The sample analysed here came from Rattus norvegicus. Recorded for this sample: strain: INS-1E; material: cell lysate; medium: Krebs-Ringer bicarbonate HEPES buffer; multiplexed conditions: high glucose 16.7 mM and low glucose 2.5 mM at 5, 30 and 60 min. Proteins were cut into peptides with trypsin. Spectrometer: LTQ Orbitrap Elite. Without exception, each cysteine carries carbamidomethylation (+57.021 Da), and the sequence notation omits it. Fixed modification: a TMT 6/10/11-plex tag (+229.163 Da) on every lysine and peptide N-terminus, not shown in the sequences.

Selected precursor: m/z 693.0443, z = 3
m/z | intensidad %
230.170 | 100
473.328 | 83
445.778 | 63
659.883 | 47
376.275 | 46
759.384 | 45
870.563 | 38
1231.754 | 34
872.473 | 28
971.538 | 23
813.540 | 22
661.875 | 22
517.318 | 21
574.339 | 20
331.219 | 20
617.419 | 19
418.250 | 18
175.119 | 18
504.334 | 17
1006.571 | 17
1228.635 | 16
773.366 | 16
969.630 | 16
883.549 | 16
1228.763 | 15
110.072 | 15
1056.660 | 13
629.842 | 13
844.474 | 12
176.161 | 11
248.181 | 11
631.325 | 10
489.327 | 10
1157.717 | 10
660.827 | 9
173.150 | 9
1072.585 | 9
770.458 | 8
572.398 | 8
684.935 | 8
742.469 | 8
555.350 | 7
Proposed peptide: GQESAGIVTSDGSSVPK (prob. 99%)
PTMs: only the fixed ones
Precursor error: +0.3 ppm
Organism: Rattus norvegicus
Order taken from the database: G1-S4, A5-G6, S10-S14
Identified fragments: 230.17 whole tag | 473.33 y2 | 376.28 y1 | 759.38 b6 | 872.47 b7 | 971.54 b8 | 844.47 a7 | 631.33 b4 | 1072.59 b9 | 572.40 y3